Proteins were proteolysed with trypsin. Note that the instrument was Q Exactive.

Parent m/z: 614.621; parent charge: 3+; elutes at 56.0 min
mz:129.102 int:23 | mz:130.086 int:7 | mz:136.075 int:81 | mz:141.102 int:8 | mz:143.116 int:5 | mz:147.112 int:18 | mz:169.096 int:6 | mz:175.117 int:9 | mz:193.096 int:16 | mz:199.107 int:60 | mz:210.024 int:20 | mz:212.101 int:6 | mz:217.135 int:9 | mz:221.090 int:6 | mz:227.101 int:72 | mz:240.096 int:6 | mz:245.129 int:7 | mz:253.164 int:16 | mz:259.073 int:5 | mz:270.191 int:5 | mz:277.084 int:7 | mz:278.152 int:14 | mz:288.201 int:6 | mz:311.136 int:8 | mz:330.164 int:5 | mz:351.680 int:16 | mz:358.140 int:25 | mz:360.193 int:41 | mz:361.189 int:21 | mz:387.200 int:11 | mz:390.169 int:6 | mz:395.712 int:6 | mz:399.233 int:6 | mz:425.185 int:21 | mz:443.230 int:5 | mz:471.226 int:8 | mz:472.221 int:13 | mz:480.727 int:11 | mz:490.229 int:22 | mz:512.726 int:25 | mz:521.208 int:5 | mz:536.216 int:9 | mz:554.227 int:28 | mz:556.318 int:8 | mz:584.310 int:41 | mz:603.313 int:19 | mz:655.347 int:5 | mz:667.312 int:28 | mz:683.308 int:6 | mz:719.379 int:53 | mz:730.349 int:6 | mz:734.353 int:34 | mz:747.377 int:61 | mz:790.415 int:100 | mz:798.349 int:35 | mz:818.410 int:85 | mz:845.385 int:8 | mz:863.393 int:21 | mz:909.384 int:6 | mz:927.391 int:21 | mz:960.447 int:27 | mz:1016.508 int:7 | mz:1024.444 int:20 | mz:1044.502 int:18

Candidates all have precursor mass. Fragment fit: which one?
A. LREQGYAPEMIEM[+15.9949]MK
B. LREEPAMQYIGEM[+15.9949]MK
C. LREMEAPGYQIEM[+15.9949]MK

Option A, LREQGYAPEMIEM[+15.9949]MK.

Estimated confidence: 0.95
Marked peaks: 147.112 [y1] | 278.152 [y2] | 425.185 [y3] | 554.227 [y4] | 667.312 [y5] | 798.349 [y6] | 927.391 [y7] | 1024.444 [y8] | 512.726 [y8^2] | 270.191 [b2] | 399.233 [b3] | 584.310 [b5] | 747.377 [b6] | 818.410 [b7] | 1044.502 [b9] | 129.102 [y1-H2O] | 130.086 [y1-NH3] | 361.189 [y3-CH4SO] | 490.229 [y4-CH4SO] | 536.216 [y4-H2O] | 603.313 [y5-CH4SO] | 734.353 [y6-CH4SO] | 863.393 [y7-CH4SO] | 909.384 [y7-H2O] | 960.447 [y8-CH4SO] | 480.727 [y8-CH4SO^2] | 253.164 [b2-NH3] | 730.349 [b6-NH3] | 556.318 [a5] | 719.379 [a6] | 790.415 [a7] | 1016.508 [a9] | 141.102 [internal AP-CO] | 169.096 [internal AP] | 193.096 [internal GY-CO] | 199.107 [internal PE-CO] | 217.135 [internal MI-CO] | 221.090 [internal GY] | 227.101 [internal PE] | 245.129 [internal MI] | 259.073 [internal EM[+15.9949]-H2O] | 277.084 [internal EM[+15.9949]] | 358.140 [internal PEM] | 390.169 [internal IEM[+15.9949]] | 471.226 [internal REQG] | 521.208 [internal MIEM[+15.9949]] | 136.075 [immonium Y]